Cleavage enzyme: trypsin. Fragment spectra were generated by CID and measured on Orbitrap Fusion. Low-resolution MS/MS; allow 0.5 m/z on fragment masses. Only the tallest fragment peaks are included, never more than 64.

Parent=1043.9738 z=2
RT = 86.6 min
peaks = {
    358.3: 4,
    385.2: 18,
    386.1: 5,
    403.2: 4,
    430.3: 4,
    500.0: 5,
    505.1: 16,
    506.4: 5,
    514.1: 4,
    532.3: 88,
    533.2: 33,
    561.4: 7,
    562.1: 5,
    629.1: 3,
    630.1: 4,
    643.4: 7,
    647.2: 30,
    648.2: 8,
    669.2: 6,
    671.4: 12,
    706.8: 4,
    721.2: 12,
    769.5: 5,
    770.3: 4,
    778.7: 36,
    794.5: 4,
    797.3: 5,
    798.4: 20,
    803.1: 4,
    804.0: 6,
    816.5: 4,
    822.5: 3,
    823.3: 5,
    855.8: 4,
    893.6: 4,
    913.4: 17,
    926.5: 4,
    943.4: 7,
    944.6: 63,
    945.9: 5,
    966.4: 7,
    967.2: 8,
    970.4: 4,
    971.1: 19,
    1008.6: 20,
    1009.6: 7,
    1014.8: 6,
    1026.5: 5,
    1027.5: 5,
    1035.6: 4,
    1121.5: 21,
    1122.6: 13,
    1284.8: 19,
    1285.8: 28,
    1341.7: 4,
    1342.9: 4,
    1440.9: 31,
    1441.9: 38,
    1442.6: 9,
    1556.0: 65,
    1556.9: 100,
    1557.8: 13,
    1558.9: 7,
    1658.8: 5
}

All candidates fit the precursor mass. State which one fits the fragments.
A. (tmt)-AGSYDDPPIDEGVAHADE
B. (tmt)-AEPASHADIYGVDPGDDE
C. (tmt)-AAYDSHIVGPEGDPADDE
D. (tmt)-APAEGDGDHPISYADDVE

(tmt)-AEPASHADIYGVDPGDDE, option B. Matched b and y ions stand at 4 for A, 20 for B, 5 for C and 5 for D.

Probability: 99%
Labelled peaks: [(430.3, "b2"), (514.1, "y5-H2O"), (532.3, "y5"), (533.2, "y5 M+1"), (647.2, "y6"), (648.2, "y6 M+1"), (671.4, "b11++"), (721.2, "b12++"), (778.7, "b13++"), (794.5, "a6"), (822.5, "b6"), (893.6, "b7"), (913.4, "b16++"), (966.4, "y9"), (1008.6, "b8"), (1009.6, "b8 M+1"), (1121.5, "b9"), (1122.6, "b9 M+1"), (1284.8, "b10"), (1341.7, "b11"), (1440.9, "b12"), (1556.0, "b13")]